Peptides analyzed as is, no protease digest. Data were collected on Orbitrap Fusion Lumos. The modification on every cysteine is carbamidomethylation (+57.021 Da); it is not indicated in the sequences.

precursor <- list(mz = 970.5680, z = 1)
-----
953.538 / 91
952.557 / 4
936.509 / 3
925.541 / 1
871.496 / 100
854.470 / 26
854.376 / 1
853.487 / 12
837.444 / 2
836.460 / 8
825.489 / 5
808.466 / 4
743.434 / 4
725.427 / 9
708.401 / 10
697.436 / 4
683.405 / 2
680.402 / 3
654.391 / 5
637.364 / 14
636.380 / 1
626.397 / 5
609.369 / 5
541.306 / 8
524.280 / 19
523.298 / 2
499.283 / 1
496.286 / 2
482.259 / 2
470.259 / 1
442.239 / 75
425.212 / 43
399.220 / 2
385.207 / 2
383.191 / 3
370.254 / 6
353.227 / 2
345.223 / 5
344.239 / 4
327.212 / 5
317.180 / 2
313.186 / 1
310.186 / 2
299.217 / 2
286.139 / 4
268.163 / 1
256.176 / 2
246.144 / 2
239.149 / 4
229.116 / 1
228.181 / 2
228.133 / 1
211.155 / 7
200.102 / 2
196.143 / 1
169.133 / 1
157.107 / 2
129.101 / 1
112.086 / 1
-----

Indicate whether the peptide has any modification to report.
Nope.

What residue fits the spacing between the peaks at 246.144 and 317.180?
With a residue mass of 71.037, alanine (A) matches the gap of 71.036.

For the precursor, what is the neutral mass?
Evaluating 1 × (m/z − 1.00728) gives 969.561 Da.

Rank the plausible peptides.
RVADVIAQV
P(correct): 99%
Alternative assignments: none close

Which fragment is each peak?
y2 +QV: 246.144
y3 +A: 317.180
b2 +RV: 256.176
b3 +A: 327.212
b4 +D: 442.239
b5 +V: 541.306
b6 +I: 654.391
b7 +A: 725.427
b8 +Q: 853.487
y2-H2O: 228.133
b4-NH3: 425.212
b5-H2O: 523.298
b5-NH3: 524.280
b6-H2O: 636.380
b6-NH3: 637.364
b7-NH3: 708.401
b8-NH3: 836.460
a2: 228.181
a3: 299.217
a6: 626.397
a7: 697.436
a8: 825.489
parent-H2O: 952.557
parent-NH3: 953.538
int AQ: 200.102
int VAD: 286.139
int IAQ: 313.186
int VADV: 385.207
int ADVI: 399.220
R-NH3 immonium: 112.086

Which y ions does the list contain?
y2 and y3.